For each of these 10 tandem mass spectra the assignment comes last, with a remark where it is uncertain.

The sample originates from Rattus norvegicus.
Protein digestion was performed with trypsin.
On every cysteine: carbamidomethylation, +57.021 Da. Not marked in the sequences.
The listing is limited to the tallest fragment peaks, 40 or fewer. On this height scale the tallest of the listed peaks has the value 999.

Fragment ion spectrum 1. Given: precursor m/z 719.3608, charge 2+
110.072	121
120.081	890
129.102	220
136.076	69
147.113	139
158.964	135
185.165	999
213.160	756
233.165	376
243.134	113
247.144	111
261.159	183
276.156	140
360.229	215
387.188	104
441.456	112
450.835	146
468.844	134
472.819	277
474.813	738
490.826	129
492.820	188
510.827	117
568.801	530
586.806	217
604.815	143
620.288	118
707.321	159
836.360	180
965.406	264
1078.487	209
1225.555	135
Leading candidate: IVFLEESSQQ[Deamidated]EK - 55% / IVFLEESSQ[Deamidated]QEK - 45%
Species: Rattus norvegicus
Identified fragments for the leading candidate:
  120.081 Imm-F
  129.102 y1-H2O
  147.113 y1
  185.165 a2
  213.160 b2
  233.165 internal FL-CO
  243.134 internal LE
  247.144 internal VF
  261.159 internal FL
  276.156 y2
  360.229 b3
  387.188 y3-H2O
  620.288 y5
  707.321 y6
  836.360 y7
  965.406 y8
  1078.487 y9
  1225.555 y10

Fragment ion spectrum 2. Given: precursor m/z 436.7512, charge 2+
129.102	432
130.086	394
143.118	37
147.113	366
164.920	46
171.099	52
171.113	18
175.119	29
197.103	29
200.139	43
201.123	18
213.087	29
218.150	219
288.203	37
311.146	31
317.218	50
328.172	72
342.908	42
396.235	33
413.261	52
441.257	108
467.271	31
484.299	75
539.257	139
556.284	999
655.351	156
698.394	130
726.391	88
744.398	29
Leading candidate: RGNLDVAK - 99%
Modified residues: none
Share of listed intensity explained: 89%
Identified fragments:
  129.102 y1-H2O
  130.086 y1-NH3
  143.118 internal VA-CO
  147.113 y1
  171.113 internal VA
  197.103 b2-NH3
  200.139 y2-H2O
  201.123 y2-NH3
  218.150 y2
  311.146 b3-NH3
  317.218 y3
  328.172 b3
  413.261 a4
  441.257 b4
  539.257 b5-NH3
  556.284 b5
  655.351 b6
  698.394 a7
  726.391 b7

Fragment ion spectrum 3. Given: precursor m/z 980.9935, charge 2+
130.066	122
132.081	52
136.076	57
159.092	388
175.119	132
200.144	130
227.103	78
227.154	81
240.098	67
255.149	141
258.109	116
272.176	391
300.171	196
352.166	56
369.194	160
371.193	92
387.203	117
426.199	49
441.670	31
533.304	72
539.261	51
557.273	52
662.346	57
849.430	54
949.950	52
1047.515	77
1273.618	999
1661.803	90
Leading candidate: WLSTSIPEAQWQ[Deamidated]SSLAR - 50% / WLSTSIPEAQ[Deamidated]WQSSLAR - 35%
Species: Rattus norvegicus
Identified fragments for the leading candidate:
  159.092 Imm-W
  175.119 y1
  227.103 internal PE
  272.176 a2
  300.171 b2
  369.194 b3-H2O
  387.203 b3
  426.199 internal PEAQ
  533.304 y5
  557.273 b5-H2O
  662.346 y6
  1047.515 y9
  1273.618 y11
  1661.803 y15

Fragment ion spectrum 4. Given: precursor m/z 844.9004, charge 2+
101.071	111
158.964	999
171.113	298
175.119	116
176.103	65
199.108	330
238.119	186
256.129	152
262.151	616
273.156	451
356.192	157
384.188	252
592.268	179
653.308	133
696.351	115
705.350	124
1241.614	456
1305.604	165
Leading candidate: PTGQPGGELM[Oxidation]LGGTDSR - 90%
Modified residues: oxidation on M10
Share of listed intensity explained: 67%
Species: Rattus norvegicus
Identified fragments:
  101.071 Imm-Q
  171.113 a2
  175.119 y1
  199.108 b2
  238.119 b3-H2O
  256.129 b3
  262.151 y2
  356.192 a4
  384.188 b4
  592.268 y6
  653.308 y13++
  705.350 y7
  1241.614 y13-CH4SO
  1305.604 y13

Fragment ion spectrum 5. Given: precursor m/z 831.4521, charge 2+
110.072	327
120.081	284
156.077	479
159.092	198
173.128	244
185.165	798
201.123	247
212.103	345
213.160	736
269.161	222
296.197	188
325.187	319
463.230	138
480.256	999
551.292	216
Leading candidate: VLLSLENGVWAPNLH - 90%
Modified residues: none
Share of listed intensity explained: 92%
Species: Rattus norvegicus
Identified fragments:
  110.072 Imm-H
  156.077 y1
  159.092 Imm-W
  173.128 internal LS-CO
  185.165 a2
  201.123 internal LS
  212.103 internal PN
  213.160 b2
  269.161 y2
  325.187 internal PNL
  463.230 y4-NH3
  480.256 y4
  551.292 y5

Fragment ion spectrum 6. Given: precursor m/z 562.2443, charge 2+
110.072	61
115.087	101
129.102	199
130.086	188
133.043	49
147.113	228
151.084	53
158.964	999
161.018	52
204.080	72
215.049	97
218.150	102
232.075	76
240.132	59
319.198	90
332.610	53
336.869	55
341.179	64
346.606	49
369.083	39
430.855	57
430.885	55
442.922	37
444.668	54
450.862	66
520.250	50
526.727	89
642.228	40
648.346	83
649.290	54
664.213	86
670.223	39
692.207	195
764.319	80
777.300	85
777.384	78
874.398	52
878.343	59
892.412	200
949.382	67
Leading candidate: ACDEGHITAK plus a sodium ion in place of a proton (+21.982 Da), site not determined - 90%
Species: Rattus norvegicus
Identified fragments:
  110.072 Imm-H
  129.102 y1-H2O
  130.086 y1-NH3
  133.043 Imm-C(cam)
  147.113 y1
  204.080 a2
  218.150 y2
  232.075 b2
  319.198 y3
  346.606 b6++
  444.668 b8-H2O++
  526.727 y9++
  664.213 a6
  692.207 b6
  777.384 y7
  874.398 y8-H2O
  892.412 y8

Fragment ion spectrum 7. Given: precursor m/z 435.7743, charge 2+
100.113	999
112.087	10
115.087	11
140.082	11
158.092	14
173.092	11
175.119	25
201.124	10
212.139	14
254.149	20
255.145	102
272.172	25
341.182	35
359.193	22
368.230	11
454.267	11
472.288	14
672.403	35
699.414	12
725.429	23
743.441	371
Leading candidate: LATISLPR - 75%
Identified fragments:
  112.087 Imm-R-NH3
  158.092 y1-NH3
  175.119 y1
  255.145 y2-NH3
  272.172 y2
  368.230 y3-NH3
  472.288 y4

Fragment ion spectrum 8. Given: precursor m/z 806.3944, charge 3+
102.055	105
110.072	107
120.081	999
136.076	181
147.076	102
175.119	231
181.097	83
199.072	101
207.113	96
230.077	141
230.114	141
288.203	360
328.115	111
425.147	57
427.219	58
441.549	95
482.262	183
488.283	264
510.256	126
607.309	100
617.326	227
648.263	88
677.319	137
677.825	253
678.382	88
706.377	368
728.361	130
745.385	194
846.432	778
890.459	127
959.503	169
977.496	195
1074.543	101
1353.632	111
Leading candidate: GPTLDMPVPSSFNDITQEAELR - 90%
Modified residues: none
Share of listed intensity explained: 58%
Species: Rattus norvegicus
Identified fragments:
  102.055 Imm-E
  120.081 Imm-F
  175.119 y1
  230.077 internal ND
  230.114 internal TQ
  288.203 y2
  427.219 internal PTLD
  488.283 y4
  617.326 y5
  648.263 internal PSSFND
  728.361 y6-NH3
  745.385 y6
  846.432 y7
  1074.543 y9

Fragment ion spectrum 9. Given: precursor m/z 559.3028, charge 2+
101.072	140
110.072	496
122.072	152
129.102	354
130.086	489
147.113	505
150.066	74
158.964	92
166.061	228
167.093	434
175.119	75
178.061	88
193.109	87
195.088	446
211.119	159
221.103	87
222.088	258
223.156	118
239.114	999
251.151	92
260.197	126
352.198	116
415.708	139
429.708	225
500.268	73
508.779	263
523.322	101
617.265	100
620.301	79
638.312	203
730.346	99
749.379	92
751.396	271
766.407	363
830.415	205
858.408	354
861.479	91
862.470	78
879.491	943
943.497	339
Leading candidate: THLNELQIK + a sodium ion in place of a proton (+21.982 Da) (site open) - 90%
Identified fragments:
  101.072 Imm-Q
  110.072 Imm-H
  129.102 y1-H2O
  130.086 y1-NH3
  147.113 y1
  211.119 a2
  221.103 b2-H2O
  223.156 internal HL-CO
  239.114 b2
  251.151 internal HL
  260.197 y2
  352.198 b3
  429.708 b7++
  500.268 y8-NH3++
  508.779 y8++
  617.265 b5
  730.346 b6
  749.379 y6-NH3
  766.407 y6
  830.415 a7
  858.408 b7
  861.479 y7-H2O
  862.470 y7-NH3
  879.491 y7

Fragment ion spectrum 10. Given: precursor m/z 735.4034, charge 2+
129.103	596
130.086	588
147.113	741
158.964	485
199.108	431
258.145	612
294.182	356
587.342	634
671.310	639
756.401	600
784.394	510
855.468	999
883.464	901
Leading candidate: RQQEQ[Deamidated]LVPTLEK - 35% / RQ[Deamidated]QEQLVPTLEK - 30% / RQQ[Deamidated]EQLVPTLEK - 25%
Species: Rattus norvegicus
Identified fragments for the leading candidate:
  129.103 y1-H2O
  130.086 y1-NH3
  147.113 y1
  199.108 internal PT
  258.145 y2-H2O
  587.342 y5
  671.310 b5
  756.401 a6
  784.394 b6
  855.468 a7
  883.464 b7